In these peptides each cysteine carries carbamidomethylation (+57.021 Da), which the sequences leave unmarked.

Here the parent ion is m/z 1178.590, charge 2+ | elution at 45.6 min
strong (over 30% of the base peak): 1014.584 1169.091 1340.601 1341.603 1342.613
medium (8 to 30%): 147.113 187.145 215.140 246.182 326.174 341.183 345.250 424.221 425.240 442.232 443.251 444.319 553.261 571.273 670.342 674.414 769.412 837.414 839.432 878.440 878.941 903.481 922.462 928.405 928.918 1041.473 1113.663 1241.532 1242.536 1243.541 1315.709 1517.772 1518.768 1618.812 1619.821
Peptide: [Acetyl]-VTTVASHTSDSDVPSGVTEVVVK, 90%
PTMs: acetylation on the N-terminus
Elemental formula: C100H166N26O39
Calculated mass: 2355.1805 Da
Matched intensity: 61%
Cleavages seen: 12 of 22
Protein: Clusterin (CLU, P10909)
Position in protein: 386-408
Residues the ladder does not order: V1-V4, A5-S6, S9-D10, S11-D12, P14-V17, T18-E19
Annotated peaks:
1342.61  b13+
1014.58  y10+
1243.54  b12+
1113.66  y11+
1619.82  y16+ isotope
345.25  y3+
246.18  y2+
1618.81  y16+
571.27  internal PSGVTE
1518.77  y15+ isotope
1315.71  y13+
674.41  y6+
878.94  y17++ isotope
425.24  b4-H2O+
1517.77  y15+
147.11  y1+
326.17  b3-H2O+
1041.47  b10+
444.32  y4+
341.18  internal VPSG
839.43  b8+
443.25  b4+
215.14  a2+
878.44  y17++
442.23  internal PSGVT

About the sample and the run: Material from Homo sapiens was analysed. The enzyme used for digestion was trypsin. Precursor fragmentation: HCD.